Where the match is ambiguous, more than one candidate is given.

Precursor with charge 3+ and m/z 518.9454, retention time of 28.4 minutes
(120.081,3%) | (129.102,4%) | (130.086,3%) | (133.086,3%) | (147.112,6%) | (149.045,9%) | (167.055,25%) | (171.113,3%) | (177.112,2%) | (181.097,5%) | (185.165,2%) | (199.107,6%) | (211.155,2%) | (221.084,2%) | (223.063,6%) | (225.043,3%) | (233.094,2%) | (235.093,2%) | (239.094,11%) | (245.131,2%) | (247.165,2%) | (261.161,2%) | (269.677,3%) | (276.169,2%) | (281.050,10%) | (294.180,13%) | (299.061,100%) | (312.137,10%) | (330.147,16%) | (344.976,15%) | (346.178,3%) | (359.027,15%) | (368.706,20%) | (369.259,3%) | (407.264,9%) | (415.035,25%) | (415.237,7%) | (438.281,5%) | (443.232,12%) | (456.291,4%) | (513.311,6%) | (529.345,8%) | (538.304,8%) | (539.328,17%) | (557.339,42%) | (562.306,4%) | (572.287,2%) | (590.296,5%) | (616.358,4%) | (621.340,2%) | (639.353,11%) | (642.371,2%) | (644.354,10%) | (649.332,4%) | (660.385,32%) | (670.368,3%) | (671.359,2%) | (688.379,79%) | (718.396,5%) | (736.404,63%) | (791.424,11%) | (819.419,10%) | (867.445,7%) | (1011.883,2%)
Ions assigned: {"b2-NH3(2+)": 120.081, "y1-H2O": 129.102, "y1-NH3": 130.086, "y1": 147.112, "internal-PT-CO": 171.113, "internal-PT-H2O": 181.097, "internal-PT": 199.107, "internal-TM": 233.094, "internal-ML": 245.131, "internal-LF": 261.161, "y2-H2O": 276.169, "y2": 294.180, "internal-MPT-H2O": 312.137, "internal-MPT": 330.147, "internal-TML": 346.178, "y6(2+)": 368.706, "b3": 369.259, "y3": 407.264, "b4-H2O": 438.281, "internal-PTML": 443.232, "b4": 456.291, "a5": 529.345, "y4": 538.304, "b5-H2O": 539.328, "b5": 557.339, "internal-PTMLF": 590.296, "y5-H2O": 621.340, "y5": 639.353, "a6": 660.385, "b6-H2O": 670.368, "b6-NH3": 671.359, "b6": 688.379, "y6-H2O": 718.396, "y6": 736.404, "a7": 791.424, "b7": 819.419, "y7": 867.445}
Likeliest peptide: RVLSTMMPTMLFK [high]
Mods: none; Precursor error: +0.8 ppm; Explained intensity: 61%; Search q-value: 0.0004; Source protein: Glutathione hydrolase proenzyme (CCNA_01035, A0A0H3C5B7); Protein positions: 511-523; Residues whose order the peaks leave open: R1-L3

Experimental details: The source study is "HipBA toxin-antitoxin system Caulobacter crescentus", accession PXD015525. The biological source of the sample is Caulobacter vibrioides NA1000. Sample details: strain: NA1000; material: cells; genotype: wild type; time: exponential phase; medium: PYE; extract: SCX fraction, IMAC phosphopeptide enrichment. Protease used: trypsin. Acquisition: HCD on Q Exactive.